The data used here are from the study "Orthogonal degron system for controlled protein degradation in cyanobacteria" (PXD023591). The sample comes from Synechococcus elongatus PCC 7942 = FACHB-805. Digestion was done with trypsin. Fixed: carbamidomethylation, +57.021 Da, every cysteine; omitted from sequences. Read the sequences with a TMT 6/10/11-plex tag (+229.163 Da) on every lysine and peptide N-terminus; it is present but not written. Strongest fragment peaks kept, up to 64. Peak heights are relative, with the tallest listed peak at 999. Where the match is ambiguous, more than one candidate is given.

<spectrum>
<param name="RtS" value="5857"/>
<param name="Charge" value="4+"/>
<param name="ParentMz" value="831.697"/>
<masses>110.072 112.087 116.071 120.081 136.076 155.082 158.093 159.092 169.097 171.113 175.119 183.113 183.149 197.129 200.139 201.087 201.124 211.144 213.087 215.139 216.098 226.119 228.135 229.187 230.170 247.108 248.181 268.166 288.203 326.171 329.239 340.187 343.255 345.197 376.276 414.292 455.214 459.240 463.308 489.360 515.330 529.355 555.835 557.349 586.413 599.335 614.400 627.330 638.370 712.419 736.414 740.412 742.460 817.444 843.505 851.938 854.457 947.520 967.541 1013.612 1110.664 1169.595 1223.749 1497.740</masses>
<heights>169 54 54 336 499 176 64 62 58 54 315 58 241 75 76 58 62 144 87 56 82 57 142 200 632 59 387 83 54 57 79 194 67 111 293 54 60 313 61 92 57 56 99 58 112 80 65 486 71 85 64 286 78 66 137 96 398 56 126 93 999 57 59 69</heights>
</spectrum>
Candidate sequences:
1. NDPAININTAEDPIEYTLPGLTQVQVLR (0.99)
Mods: only the fixed ones
Monoisotopic mass: 3322.7612 Da
Matched intensity: 70%
Bonds covered: 15 of 27
Neutral mass: 3322.759 Da
What each peak is:
ion	m/z
imm(R-NH3)	112.087
imm(Y)	136.076
int. PG	155.082
y1-NH3+	158.093
int. PA	169.097
int. GL	171.113
y1+	175.119
int. PI-CO	183.149
int. TL-H2O	197.129
int. IN-CO	200.139
int. AE	201.087
int. PI	211.144
int. DP	213.087
int. TL	215.139
int. NT	216.098
int. IN	228.135
intact tag	230.170
int. LPG	268.166
y2+	288.203
int. DPI	326.171
int. PIE	340.187
int. EDPI	455.214
b2+	459.240
y4+	515.330
y10++	555.835
a4+	599.335
y5+	614.400
b4+	627.330
a5+	712.419
b5+	740.412
y6+	742.460
y7+	843.505
b6+	854.457
b7+	967.541
y9+	1013.612
y10+	1110.664
y11+	1223.749
b12+	1497.740